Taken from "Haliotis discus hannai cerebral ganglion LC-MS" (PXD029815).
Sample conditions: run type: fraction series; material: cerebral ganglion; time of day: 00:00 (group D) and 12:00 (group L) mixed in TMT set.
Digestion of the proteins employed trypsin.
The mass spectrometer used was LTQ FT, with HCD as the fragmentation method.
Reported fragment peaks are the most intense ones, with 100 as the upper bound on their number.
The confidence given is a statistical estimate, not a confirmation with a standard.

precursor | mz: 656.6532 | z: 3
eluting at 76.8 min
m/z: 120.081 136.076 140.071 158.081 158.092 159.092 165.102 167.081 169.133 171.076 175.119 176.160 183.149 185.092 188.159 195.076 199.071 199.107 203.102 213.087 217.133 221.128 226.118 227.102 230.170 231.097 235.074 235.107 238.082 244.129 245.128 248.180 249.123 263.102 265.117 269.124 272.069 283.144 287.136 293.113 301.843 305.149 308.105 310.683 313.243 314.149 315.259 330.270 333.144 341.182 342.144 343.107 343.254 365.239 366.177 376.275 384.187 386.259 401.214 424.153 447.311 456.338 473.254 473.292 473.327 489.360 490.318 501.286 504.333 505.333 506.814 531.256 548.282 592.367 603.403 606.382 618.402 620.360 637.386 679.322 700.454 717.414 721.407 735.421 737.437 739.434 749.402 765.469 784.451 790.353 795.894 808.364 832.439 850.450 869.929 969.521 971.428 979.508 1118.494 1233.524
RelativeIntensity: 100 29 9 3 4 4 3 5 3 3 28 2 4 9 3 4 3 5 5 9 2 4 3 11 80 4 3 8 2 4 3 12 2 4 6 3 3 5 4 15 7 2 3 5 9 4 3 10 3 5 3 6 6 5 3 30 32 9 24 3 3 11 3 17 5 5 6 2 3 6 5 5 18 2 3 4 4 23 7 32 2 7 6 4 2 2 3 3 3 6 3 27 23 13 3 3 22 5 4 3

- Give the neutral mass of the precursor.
  A neutral mass of 1966.938 Da follows from (m/z − 1.00728) × 3.

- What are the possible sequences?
  ETFK[+229.1629]DFYEMFPER (99%)

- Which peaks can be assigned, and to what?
  120.081 imm(F)
136.076 imm(Y)
158.092 y1-NH3
175.119 y1
199.107 internal PE-CO
203.102 a2
213.087 b2-H2O
217.133 internal FP-CO
221.128 internal TF-CO
227.102 internal PE
230.170 cleaved tag
231.097 b2
235.107 internal DF-CO
245.128 internal FP
249.123 internal TF
263.102 internal DF
265.117 internal YE-CO
287.136 y2-NH3
293.113 internal YE
384.187 y3-NH3
401.214 y3
424.153 internal YEM
473.292 internal K[+229.1629]D
505.333 internal FK[+229.1629]
531.256 y4-NH3
548.282 y4
606.382 internal TFK[+229.1629]
620.360 internal FK[+229.1629]D
679.322 y5
717.414 b4-H2O
721.407 internal TFK[+229.1629]D
735.421 b4
790.353 y6-H2O
795.894 y10 2+
808.364 y6
832.439 b5-H2O
850.450 b5
971.428 y7
979.508 b6-H2O
1118.494 y8
1233.524 y9

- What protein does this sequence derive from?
  Alpha-1,4 glucan phosphorylase (Pyg, A0A4P2VS78), residues 468 to 480.

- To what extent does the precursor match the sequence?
  The computed m/z is 656.6519; the error is therefore +2.0 ppm.

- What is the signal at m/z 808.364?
  m/z 808.364: y6, the last 6 residues (EMFPER), charge 1+.

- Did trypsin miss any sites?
  1, on the C-terminal side of K4.